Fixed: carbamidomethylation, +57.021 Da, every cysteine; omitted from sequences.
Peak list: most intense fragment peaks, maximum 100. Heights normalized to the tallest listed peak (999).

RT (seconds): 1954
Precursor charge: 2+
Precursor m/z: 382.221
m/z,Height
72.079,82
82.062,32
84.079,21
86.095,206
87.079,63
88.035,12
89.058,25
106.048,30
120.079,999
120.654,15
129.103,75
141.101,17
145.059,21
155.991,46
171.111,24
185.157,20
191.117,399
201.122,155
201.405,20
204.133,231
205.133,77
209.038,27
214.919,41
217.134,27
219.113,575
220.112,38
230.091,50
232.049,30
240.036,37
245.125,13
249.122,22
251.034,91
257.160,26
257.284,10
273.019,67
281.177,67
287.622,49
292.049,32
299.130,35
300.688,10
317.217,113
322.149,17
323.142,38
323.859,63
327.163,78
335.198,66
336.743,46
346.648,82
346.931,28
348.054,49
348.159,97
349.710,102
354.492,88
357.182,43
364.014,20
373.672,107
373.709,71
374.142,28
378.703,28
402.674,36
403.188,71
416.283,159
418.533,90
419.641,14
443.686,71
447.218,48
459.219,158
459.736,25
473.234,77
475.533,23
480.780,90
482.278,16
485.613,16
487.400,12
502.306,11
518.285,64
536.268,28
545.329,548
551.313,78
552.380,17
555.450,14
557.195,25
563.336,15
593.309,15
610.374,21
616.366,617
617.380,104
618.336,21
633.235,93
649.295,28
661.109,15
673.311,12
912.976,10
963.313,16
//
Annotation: 204.133 [y2+], 317.217 [y3+], 416.283 [y4+], 545.329 [y5+], 616.366 [y6+], 219.113 [b2+], 348.159 [b3+], 447.218 [b4+], 129.103 [y1-H2O+], 191.117 [a2+], 373.709 [parent-NH3++], 171.111 [internal-LG], 72.079 [imm V], 86.095 [imm L/I], 120.079 [imm F]
Call: FAEVLGK (95%)
Formula: C36H58N8O10 | Intensity explained: 56% | Bonds covered: 5 of 6 | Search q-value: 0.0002 | Measured neutral mass: 762.427 Da | Residues the ladder does not order: G6-K7

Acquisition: The sample derives from Morus alba. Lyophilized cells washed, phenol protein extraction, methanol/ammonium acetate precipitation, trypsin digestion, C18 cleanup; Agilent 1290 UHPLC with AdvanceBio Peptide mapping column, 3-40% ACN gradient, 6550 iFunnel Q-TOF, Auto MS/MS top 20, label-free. Sample details: material: suspension culture cells; extract: total protein, phenol extraction, tryptic digest. Digestion of the proteins employed trypsin. The instrument was 6550 iFunnel Q-TOF LC/MS, and the fragmentation method was CID.